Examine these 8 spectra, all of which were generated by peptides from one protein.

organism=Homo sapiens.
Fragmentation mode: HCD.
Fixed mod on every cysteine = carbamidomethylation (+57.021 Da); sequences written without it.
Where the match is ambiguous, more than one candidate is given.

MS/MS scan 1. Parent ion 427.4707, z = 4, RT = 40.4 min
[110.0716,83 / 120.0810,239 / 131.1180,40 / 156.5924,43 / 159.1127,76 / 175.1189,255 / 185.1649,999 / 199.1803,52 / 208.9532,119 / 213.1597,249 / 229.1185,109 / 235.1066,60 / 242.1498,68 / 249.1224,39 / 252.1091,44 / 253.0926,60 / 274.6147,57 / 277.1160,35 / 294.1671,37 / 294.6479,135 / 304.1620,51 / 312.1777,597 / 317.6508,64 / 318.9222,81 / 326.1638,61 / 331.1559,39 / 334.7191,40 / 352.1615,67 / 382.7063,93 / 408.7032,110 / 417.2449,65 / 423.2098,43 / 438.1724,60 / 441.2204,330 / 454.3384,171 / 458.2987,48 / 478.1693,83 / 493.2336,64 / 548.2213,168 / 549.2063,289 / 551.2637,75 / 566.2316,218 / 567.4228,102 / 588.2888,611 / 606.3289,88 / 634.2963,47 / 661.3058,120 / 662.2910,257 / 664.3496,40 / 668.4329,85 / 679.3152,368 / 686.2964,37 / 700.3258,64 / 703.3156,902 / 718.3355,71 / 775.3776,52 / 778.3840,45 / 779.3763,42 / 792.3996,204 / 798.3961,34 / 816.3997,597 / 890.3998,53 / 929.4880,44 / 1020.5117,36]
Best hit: VLQDHNAILDFEHR, probability 99%
Peak assignments:
| m/z | ion |
|---|---|
| 110.07 | Imm-H |
| 120.08 | Imm-F |
| 156.59 | y2^2 |
| 175.12 | y1 |
| 185.16 | a2 |
| 213.16 | b2 |
| 229.12 | int(LD) |
| 242.15 | int(LQ) |
| 249.12 | int(FE-CO) |
| 252.11 | int(HN) |
| 253.09 | int(DH) |
| 277.12 | int(FE) |
| 294.17 | y2-H2O |
| 294.65 | y4^2 |
| 312.18 | y2 |
| 352.16 | y5^2 |
| 408.70 | y6^2 |
| 423.21 | precursor-NH3^4 |
| 438.17 | int(DHNA) |
| 441.22 | y3 |
| 588.29 | y4 |
| 703.32 | y5 |
| 778.38 | b7 |
| 798.40 | y6-H2O |
| 816.40 | y6 |
| 929.49 | y7 |

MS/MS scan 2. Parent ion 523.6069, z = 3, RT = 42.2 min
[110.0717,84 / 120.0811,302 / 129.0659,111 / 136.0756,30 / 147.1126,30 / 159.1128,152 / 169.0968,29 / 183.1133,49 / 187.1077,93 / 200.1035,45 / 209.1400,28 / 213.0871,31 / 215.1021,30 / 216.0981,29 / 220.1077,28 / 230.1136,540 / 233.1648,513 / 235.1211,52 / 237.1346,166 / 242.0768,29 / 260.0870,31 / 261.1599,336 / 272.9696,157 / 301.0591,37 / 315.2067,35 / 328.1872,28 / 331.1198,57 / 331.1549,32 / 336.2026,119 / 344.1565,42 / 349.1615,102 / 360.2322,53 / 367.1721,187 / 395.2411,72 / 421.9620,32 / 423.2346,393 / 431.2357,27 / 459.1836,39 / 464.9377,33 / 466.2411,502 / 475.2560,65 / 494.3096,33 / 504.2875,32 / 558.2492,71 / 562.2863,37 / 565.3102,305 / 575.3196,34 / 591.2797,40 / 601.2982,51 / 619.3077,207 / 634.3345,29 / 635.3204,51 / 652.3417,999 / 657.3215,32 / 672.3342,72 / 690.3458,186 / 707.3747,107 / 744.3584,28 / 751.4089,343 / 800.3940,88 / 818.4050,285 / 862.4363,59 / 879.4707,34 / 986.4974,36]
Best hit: FLVDSGAQVSVVHPN, probability 99%
Peak assignments:
| m/z | ion |
|---|---|
| 110.07 | Imm-H |
| 120.08 | Imm-F |
| 129.07 | int(GA) |
| 159.11 | int(VS-CO) |
| 169.10 | int(VS-H2O) |
| 187.11 | int(VS) |
| 200.10 | int(AQ) |
| 209.14 | int(VH-CO) |
| 213.09 | y2-NH3 |
| 215.10 | int(VD) |
| 216.10 | int(SGA) |
| 230.11 | y2 |
| 233.16 | a2 |
| 235.12 | int(HP) |
| 237.13 | int(VH) |
| 242.08 | int(DSG-H2O) |
| 260.09 | int(DSG) |
| 261.16 | b2 |
| 328.19 | int(LVD) |
| 336.20 | int(VVH) |
| 344.16 | int(SGAQ) |
| 349.16 | y3-H2O |
| 360.23 | b3 |
| 367.17 | y3 |
| 423.23 | int(SVVH) |
| 431.24 | y8-H2O^2 |
| 466.24 | y4 |
| 475.26 | b4 |
| 562.29 | b5 |
| 565.31 | y5 |
| 601.30 | b6-H2O |
| 619.31 | b6 |
| 634.33 | y6-H2O |
| 635.32 | y6-NH3 |
| 652.34 | y6 |
| 672.33 | b7-H2O |
| 690.35 | b7 |
| 751.41 | y7 |
| 800.39 | b8-H2O |
| 818.41 | b8 |
| 862.44 | y8-NH3 |
| 879.47 | y8 |
| 986.50 | b10-H2O |

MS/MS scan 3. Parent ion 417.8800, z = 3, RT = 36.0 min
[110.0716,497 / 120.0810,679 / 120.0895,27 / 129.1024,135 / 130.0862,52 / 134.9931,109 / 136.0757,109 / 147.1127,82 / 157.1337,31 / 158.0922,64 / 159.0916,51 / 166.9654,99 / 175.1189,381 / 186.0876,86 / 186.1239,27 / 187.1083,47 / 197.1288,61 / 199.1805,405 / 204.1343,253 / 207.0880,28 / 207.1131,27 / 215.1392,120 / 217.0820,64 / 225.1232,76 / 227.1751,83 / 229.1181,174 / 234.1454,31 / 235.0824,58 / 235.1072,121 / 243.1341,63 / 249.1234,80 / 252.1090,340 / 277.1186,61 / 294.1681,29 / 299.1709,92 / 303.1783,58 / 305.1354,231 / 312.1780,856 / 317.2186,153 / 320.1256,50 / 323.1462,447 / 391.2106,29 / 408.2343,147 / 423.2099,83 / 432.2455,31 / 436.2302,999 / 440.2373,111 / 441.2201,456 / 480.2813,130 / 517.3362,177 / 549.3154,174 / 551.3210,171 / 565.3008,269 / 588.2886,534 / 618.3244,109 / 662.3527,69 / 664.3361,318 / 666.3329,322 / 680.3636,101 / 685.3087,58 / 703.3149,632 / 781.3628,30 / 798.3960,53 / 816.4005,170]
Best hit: HNAILDFEHR, probability 99%
Peak assignments:
| m/z | ion |
|---|---|
| 110.07 | Imm-H |
| 120.08 | Imm-F |
| 158.09 | y1-NH3 |
| 175.12 | y1 |
| 186.09 | int(NA) |
| 199.18 | int(IL-CO) |
| 227.18 | int(IL) |
| 229.12 | int(LD) |
| 235.08 | b2-NH3 |
| 249.12 | int(FE-CO) |
| 252.11 | b2 |
| 277.12 | int(FE) |
| 294.17 | y2-H2O |
| 299.17 | int(NAI) |
| 305.14 | b3-H2O |
| 312.18 | y2 |
| 323.15 | b3 |
| 408.23 | a4 |
| 423.21 | y3-H2O |
| 436.23 | b4 |
| 441.22 | y3 |
| 549.32 | b5 |
| 588.29 | y4 |
| 664.34 | b6 |
| 685.31 | y5-H2O |
| 703.31 | y5 |
| 798.40 | y6-H2O |
| 816.40 | y6 |

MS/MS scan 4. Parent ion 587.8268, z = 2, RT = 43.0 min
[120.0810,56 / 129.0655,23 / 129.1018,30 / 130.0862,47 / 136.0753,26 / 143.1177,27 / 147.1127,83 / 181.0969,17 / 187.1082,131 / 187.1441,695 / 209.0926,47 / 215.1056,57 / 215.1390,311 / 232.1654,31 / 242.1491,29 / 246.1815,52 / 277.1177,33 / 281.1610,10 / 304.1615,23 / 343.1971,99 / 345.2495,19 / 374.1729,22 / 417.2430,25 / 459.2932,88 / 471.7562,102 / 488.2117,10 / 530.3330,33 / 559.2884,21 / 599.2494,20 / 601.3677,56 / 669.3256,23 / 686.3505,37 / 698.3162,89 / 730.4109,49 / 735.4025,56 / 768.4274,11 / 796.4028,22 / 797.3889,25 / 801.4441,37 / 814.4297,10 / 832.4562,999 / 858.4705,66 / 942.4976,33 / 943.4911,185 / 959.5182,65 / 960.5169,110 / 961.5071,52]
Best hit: TLQPFENVVK, probability 99%
Peak assignments:
| m/z | ion |
|---|---|
| 120.08 | Imm-F |
| 129.10 | y1-H2O |
| 130.09 | y1-NH3 |
| 147.11 | y1 |
| 187.14 | a2 |
| 215.14 | b2 |
| 242.15 | int(LQ) |
| 246.18 | y2 |
| 277.12 | int(FE) |
| 343.20 | b3 |
| 345.25 | y3 |
| 374.17 | int(PFE) |
| 459.29 | y4 |
| 471.76 | y8-H2O^2 |
| 488.21 | int(PFEN) |
| 686.35 | int(PFENVV) |
| 735.40 | y6 |
| 832.46 | y7 |
| 942.50 | y8-H2O |
| 943.49 | y8-NH3 |
| 960.52 | y8 |

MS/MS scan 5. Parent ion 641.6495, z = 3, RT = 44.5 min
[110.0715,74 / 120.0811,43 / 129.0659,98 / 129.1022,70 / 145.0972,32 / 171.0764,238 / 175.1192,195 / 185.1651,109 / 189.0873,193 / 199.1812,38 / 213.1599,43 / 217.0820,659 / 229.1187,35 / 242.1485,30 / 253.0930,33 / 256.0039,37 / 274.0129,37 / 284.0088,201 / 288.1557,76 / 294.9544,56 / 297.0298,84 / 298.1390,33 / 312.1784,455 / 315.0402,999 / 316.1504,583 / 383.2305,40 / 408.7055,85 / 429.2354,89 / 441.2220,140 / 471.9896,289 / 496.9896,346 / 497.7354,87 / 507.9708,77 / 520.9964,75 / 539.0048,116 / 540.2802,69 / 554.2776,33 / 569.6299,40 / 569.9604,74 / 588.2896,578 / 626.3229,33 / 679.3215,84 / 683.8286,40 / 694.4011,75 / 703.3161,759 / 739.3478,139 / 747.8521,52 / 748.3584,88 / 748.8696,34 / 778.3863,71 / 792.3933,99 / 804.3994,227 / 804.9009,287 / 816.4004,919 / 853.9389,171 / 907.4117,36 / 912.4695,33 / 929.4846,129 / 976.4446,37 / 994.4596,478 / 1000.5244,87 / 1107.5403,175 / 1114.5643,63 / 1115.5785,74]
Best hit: TDVLQDHNAILDFEHR, probability 99%
Peak assignments:
| m/z | ion |
|---|---|
| 110.07 | Imm-H |
| 120.08 | Imm-F |
| 175.12 | y1 |
| 185.17 | int(VL-CO) |
| 189.09 | a2 |
| 213.16 | int(VL) |
| 217.08 | b2 |
| 229.12 | int(LD) |
| 242.15 | int(LQ) |
| 253.09 | int(DH) |
| 288.16 | a3 |
| 298.14 | b3-H2O |
| 312.18 | y2 |
| 316.15 | b3 |
| 408.71 | y6^2 |
| 429.24 | b4 |
| 441.22 | y3 |
| 497.74 | b9^2 |
| 554.28 | b10^2 |
| 569.63 | y14^3 |
| 569.96 | y14^3 13C |
| 588.29 | y4 |
| 683.83 | y11^2 |
| 703.32 | y5 |
| 739.35 | y12-NH3^2 |
| 747.85 | y12^2 |
| 748.36 | y12^2 13C |
| 804.40 | y13^2 |
| 804.90 | y13^2 13C |
| 816.40 | y6 |
| 853.94 | y14^2 |
| 929.48 | y7 |
| 976.44 | b9-H2O |
| 994.46 | b9 |
| 1000.52 | y8 |
| 1107.54 | b10 |
| 1114.56 | y9 |

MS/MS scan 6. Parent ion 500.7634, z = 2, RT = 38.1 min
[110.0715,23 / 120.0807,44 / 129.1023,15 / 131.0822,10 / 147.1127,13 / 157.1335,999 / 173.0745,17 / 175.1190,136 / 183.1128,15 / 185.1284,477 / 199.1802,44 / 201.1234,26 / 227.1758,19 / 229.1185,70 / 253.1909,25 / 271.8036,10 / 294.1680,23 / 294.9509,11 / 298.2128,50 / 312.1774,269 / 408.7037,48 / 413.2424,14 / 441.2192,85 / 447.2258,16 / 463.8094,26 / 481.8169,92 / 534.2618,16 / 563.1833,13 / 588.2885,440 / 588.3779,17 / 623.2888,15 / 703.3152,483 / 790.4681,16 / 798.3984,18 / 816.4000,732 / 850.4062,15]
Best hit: AILDFEHR, probability 99%
Peak assignments:
| m/z | ion |
|---|---|
| 110.07 | Imm-H |
| 120.08 | Imm-F |
| 157.13 | a2 |
| 175.12 | y1 |
| 185.13 | b2 |
| 199.18 | int(IL-CO) |
| 201.12 | int(LD-CO) |
| 227.18 | int(IL) |
| 229.12 | int(LD) |
| 294.17 | y2-H2O |
| 298.21 | b3 |
| 312.18 | y2 |
| 408.70 | y6^2 |
| 413.24 | b4 |
| 441.22 | y3 |
| 588.29 | y4 |
| 703.32 | y5 |
| 816.40 | y6 |

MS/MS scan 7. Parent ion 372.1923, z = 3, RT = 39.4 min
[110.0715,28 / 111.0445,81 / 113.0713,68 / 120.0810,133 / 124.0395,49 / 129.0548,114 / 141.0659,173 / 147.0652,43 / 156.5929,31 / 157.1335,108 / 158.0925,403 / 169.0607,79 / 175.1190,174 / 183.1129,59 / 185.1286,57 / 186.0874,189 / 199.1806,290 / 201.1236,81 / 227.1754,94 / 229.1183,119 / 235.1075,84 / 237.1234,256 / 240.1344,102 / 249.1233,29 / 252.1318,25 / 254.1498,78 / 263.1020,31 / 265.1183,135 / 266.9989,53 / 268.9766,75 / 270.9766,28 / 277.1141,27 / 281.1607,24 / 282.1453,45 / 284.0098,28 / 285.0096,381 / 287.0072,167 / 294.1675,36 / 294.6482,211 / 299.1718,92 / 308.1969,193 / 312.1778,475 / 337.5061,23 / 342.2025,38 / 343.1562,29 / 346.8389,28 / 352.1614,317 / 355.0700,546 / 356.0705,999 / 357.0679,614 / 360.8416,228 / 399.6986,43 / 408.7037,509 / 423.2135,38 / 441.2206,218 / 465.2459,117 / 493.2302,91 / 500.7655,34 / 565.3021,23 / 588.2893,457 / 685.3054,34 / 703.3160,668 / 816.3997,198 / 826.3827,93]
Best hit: NAILDFEHR, probability 99%
Peak assignments:
| m/z | ion |
|---|---|
| 110.07 | Imm-H |
| 120.08 | Imm-F |
| 156.59 | y2^2 |
| 157.13 | int(AI-CO) |
| 158.09 | a2 |
| 169.06 | b2-NH3 |
| 175.12 | y1 |
| 185.13 | int(AI) |
| 186.09 | b2 |
| 199.18 | int(IL-CO) |
| 201.12 | int(LD-CO) |
| 227.18 | int(IL) |
| 229.12 | int(LD) |
| 235.11 | int(DF-CO) |
| 263.10 | int(DF) |
| 281.16 | b3-H2O |
| 282.15 | b3-NH3 |
| 294.17 | y2-H2O |
| 294.65 | y4^2 |
| 299.17 | b3 |
| 312.18 | y2 |
| 342.20 | int(ILD) |
| 343.16 | y5-H2O^2 |
| 352.16 | y5^2 |
| 399.70 | y6-H2O^2 |
| 408.70 | y6^2 |
| 423.21 | y3-H2O |
| 441.22 | y3 |
| 465.25 | y7^2 |
| 500.77 | y8^2 |
| 588.29 | y4 |
| 685.31 | y5-H2O |
| 703.32 | y5 |
| 816.40 | y6 |

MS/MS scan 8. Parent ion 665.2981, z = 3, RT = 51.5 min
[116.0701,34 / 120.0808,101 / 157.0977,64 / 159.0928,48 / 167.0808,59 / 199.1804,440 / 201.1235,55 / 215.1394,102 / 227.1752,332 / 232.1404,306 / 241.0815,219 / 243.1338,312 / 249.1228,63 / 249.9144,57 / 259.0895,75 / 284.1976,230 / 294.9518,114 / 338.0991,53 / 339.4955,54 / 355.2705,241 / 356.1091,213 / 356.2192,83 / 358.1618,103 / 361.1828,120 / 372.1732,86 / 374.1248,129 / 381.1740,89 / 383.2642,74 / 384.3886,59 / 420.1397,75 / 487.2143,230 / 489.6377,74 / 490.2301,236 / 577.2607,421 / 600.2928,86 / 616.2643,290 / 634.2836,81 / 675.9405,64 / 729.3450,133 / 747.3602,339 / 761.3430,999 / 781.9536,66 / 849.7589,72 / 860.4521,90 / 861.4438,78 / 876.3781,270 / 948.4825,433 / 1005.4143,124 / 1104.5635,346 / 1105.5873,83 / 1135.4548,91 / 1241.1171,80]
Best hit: EFDLELIEEDPSSEEGR, probability 99%
Peak assignments:
| m/z | ion |
|---|---|
| 120.08 | Imm-F |
| 199.18 | int(LI-CO) |
| 215.14 | int(LE-CO) |
| 227.18 | int(LI) |
| 232.14 | y2 |
| 243.13 | int(LE) |
| 249.12 | a2 |
| 356.22 | int(LEL) |
| 358.16 | int(DLE) |
| 361.18 | y3 |
| 372.17 | y7-H2O^2 |
| 381.17 | y7^2 |
| 487.21 | b4-H2O |
| 490.23 | y4 |
| 577.26 | y5 |
| 616.26 | b5-H2O |
| 634.28 | b5 |
| 729.35 | b6-H2O |
| 747.36 | b6 |
| 761.34 | y7 |
| 860.45 | b7 |
| 876.38 | y8 |
| 1005.41 | y9 |

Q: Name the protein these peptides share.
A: Retroviral-like aspartic protease 1 (ASPRV1, Q53RT3).

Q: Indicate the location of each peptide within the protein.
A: FLVDSGAQVSVVHPN (209-223), TLQPFENVVK (235-244), TDVLQDHNAILDFEHR (286-301), VLQDHNAILDFEHR (288-301), HNAILDFEHR (292-301), NAILDFEHR (293-301), AILDFEHR (294-301), EFDLELIEEDPSSEEGR (322-338).

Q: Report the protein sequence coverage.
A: Coverage 17% (58/343 residues).